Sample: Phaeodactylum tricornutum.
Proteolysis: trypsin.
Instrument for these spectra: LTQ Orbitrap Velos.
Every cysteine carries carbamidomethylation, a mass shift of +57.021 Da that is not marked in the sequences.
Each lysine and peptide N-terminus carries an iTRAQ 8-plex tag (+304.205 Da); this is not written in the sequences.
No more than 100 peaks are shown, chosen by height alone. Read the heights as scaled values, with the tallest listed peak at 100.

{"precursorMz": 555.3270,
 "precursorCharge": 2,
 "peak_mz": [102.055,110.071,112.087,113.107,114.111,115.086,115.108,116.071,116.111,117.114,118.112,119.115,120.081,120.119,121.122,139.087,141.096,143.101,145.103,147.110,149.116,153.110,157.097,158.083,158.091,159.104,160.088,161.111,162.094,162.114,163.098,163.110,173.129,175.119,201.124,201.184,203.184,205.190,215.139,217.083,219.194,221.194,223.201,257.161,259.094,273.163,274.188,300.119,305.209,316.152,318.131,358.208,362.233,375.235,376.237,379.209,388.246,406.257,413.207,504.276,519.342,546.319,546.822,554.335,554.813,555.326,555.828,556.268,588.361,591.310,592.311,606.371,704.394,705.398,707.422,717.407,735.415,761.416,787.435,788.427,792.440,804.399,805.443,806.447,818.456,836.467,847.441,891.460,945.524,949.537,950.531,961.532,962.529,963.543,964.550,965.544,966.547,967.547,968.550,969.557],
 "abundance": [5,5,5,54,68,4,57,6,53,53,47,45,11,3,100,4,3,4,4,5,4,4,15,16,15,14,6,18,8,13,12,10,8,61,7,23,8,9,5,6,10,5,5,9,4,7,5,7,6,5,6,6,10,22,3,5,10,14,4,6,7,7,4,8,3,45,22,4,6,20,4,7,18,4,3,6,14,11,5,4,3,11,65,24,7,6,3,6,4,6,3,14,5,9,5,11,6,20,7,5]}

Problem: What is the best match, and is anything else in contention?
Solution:
* TLSETVR | 99%

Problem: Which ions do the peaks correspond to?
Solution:
ion	m/z
y1	175.119
y2	274.188
y3	375.235
y4	504.276
y5	591.310
y6	704.394
b1	406.257
b2	519.342
b3	606.371
b4	735.415
b5	836.467
y1-NH3	158.091
y2-NH3	257.161
y3-NH3	358.208
b3-H2O	588.361
b4-H2O	717.407
b5-H2O	818.456
a4	707.422
parent-H2O++	546.319
parent++	555.326
SET-H2O internal	300.119
SET internal	318.131
imm(E)	102.055
imm(R-NH3)	112.087
tag reporter	113.107
tag reporter	114.111
tag reporter	115.108
tag reporter	116.111
tag reporter	117.114
tag reporter	118.112
tag reporter	119.115
tag reporter	120.119
tag reporter	121.122
y3 13C	376.237
parent-H2O++ 13C	546.822
parent++ 13C	555.828
y5 13C	592.311
y6 13C	705.398

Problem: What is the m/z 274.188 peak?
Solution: The peak at m/z 274.188 belongs to y2, i.e. the last 2 residues (VR), charge 1+.

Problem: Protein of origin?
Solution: magnesium chelatase (CHLH, B5Y3F4), residues 1223 to 1229.

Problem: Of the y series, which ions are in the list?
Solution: y1, y2, y3, y4, y5 and y6.

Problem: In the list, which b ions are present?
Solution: b1, b2, b3, b4 and b5.